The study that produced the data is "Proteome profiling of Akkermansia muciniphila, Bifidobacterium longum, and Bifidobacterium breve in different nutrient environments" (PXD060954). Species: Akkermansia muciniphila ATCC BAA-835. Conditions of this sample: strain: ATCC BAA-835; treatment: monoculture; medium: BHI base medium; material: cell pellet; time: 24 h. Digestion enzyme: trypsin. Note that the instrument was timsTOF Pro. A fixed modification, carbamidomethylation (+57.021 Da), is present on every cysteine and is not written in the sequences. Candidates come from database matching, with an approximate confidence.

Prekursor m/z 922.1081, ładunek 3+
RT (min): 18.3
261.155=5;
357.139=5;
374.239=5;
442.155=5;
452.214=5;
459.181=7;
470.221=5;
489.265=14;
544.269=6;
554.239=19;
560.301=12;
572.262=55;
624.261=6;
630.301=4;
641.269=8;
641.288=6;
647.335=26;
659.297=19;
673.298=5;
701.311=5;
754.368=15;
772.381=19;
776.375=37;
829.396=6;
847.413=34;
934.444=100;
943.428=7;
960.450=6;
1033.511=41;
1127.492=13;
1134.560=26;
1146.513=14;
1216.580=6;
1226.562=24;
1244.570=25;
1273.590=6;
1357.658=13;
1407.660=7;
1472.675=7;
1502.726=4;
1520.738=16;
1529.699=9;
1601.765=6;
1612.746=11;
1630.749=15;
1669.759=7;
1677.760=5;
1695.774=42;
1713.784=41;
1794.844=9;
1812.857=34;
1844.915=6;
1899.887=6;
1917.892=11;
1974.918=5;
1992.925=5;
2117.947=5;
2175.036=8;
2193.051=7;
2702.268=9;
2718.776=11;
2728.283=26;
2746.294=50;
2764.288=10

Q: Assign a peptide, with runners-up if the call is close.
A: TEGGNISLGDNSVLDGTTVSAESADLNK
Confidence: 0.99

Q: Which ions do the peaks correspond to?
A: 261.155 (y2+), 374.239 (y3+), 442.155 (b5-NH3+), 459.181 (b5+), 489.265 (y4+), 544.269 (a6+), 560.301 (y5+), 572.262 (b6+), 630.301 (y6-NH3+), 641.288 (b7-H2O+), 647.335 (y6+), 659.297 (b7+), 754.368 (b8-H2O+), 772.381 (b8+), 776.375 (y7+), 829.396 (b9+), 847.413 (y8+), 934.444 (y9+), 1033.511 (y10+), 1127.492 (b12-H2O+), 1134.560 (y11+), 1216.580 (a13+), 1226.562 (b13-H2O+), 1244.570 (b13+), 1357.658 (b14+), 1407.660 (y14+), 1472.675 (b15+), 1502.726 (y15-H2O+), 1520.738 (y15+), 1529.699 (b16+), 1612.746 (b17-H2O+), 1630.749 (b17+), 1713.784 (b18-H2O+), 1812.857 (b19-H2O+), 1899.887 (b20-H2O+), 1917.892 (b20+), 1974.918 (y20-H2O+), 1992.925 (y20+), 2175.036 (y22-H2O+), 2193.051 (y22+), 2764.288 (precursor+)

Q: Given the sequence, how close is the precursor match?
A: The theoretical m/z is 922.1088, which gives an error of -0.8 ppm.

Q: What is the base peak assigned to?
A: The peak at m/z 934.444 is y9+: the last 9 residues (SAESADLNK), charge 1+.